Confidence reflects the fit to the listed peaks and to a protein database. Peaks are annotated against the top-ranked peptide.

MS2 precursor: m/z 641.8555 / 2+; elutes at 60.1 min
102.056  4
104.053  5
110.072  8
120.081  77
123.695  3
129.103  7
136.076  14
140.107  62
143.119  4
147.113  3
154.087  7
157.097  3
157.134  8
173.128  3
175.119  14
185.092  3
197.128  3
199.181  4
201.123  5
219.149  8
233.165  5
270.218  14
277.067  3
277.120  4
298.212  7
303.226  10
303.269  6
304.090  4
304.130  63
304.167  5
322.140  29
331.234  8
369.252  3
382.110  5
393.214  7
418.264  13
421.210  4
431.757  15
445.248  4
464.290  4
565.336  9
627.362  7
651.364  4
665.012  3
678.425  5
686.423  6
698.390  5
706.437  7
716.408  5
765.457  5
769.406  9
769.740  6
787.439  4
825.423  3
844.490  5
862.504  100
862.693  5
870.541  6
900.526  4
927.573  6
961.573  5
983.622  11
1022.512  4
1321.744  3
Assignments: y1 +K = 147.113; y2 +K[+56.0262] = 331.234; y3 +S = 418.264; y4 +F = 565.336; y5 +L = 678.425; y6 +S = 765.457; y7 +P = 862.504; y7^2 = 431.757; y8 +V = 961.573; b3 +SSF = 322.140; b4 +V = 421.210; y1-H2O = 129.103; y7-H2O = 844.490; b3-H2O = 304.130; a4 = 393.214; internal-PS-CO = 157.097; internal-SL-CO = 173.128; internal-PS = 185.092; internal-VP = 197.128; internal-SL = 201.123; internal-PSLF = 445.248; immonium F = 120.081
Proposed sequence: SSFVPSLFSK[+56.0262]K
Probability correct: 0.90
Mods: propionylation on K10
Calculated monoisotopic mass: 1281.6969 Da
Explained intensity: 55%
Source protein: Caspase-7 (CASP7, P55210)
Position in protein: 29-39

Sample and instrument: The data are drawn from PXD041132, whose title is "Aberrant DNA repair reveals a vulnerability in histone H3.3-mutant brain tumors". Taxonomy: Homo sapiens. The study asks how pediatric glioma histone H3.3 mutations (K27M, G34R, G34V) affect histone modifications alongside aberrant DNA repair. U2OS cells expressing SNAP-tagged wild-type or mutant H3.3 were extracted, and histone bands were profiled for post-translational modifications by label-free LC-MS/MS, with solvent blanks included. Digestion of the proteins employed trypsin. Acquisition: HCD on Q Exactive HF.